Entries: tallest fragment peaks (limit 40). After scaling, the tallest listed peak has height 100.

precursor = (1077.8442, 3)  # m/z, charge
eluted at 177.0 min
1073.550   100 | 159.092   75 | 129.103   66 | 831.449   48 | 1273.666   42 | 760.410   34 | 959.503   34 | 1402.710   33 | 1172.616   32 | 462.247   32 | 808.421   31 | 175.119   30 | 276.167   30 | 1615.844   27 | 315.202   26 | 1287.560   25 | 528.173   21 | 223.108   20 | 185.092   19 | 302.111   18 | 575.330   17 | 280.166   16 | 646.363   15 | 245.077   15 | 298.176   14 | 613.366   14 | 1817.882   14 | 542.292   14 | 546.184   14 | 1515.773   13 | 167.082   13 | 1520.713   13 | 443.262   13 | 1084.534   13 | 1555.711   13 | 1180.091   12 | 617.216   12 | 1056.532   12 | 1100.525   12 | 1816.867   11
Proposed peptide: EDWDAEKGEQVKGDELETVNQANALWTR
ID confidence: 0.99
Mods: none; Molecular formula: C138H211N39O51; Calculated mass: 3230.5116 Da; Precursor error: -0.3 ppm; Explained intensity: 66%; Backbone bonds with an ion: 17 of 27; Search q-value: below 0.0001; From protein: Chaperone protein HtpG (htpG, Q7WQ31); Taxon: Bordetella bronchiseptica; Precursor neutral mass: 3230.511 Da; Order not fixed by the main ion series: E1-D2, W3-D4, E6-V11, G13-L16
Interpreted peaks: 175.119 (y1); 276.167 (y2); 462.247 (y3); 575.330 (y4); 646.363 (y5); 760.410 (y6); 831.449 (y7); 959.503 (y8); 1073.550 (y9); 1172.616 (y10); 1273.666 (y11); 1402.710 (y12); 1816.867 (y16); 245.077 (b2); 546.184 (b4); 617.216 (b5); 1287.560 (b11); 1056.532 (y9-NH3); 528.173 (b4-H2O); 302.111 (DW internal); 159.092 (imm. W); 1817.882 (y16 13C)

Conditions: Organism(s): Bordetella bronchiseptica. Enzyme used for proteolysis: trypsin. The instrument in this experiment was Q Exactive.